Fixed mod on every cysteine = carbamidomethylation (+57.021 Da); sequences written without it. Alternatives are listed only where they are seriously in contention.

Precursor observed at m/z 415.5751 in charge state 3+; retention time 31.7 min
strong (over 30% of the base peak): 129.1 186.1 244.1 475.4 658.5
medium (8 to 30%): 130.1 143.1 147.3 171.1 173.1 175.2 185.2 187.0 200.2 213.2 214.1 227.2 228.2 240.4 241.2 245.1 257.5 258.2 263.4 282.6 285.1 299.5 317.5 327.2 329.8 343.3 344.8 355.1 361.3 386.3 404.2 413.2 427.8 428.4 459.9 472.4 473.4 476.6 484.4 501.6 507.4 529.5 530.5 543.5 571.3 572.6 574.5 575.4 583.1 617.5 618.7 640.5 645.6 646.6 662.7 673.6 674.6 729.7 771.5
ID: [+43.0058]-GRFAVAKVEPK
Match confidence: favoured
Observed mass: 1243.703 Da
Fragment ions: 147.3 -> y1 | 244.1 -> y2 | 472.4 -> y4 | 475.4 -> b4 | 574.5 -> b5 | 645.6 -> b6 | 501.6 -> b9 2+ | 129.1 -> b2 2+ or y1-H2O

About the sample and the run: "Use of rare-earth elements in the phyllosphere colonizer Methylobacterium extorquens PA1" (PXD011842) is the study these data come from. The sample was taken from Methylorubrum extorquens PA1. Cells lysed in 8 M urea by sonication, reduced with TCEP, alkylated with iodoacetamide, trypsin-digested, C18-desalted; nanoLC on a 50 cm EASY-Spray C18 column, Orbitrap Fusion DDA top-speed with HCD and ion-trap MS2. Conditions of this sample: strain: PA1; material: bacterial cells. Digestion was done with trypsin. Mass spectrometer: Orbitrap Fusion. Fragmentation method: HCD. Fragment m/z values are accurate only to about 0.5.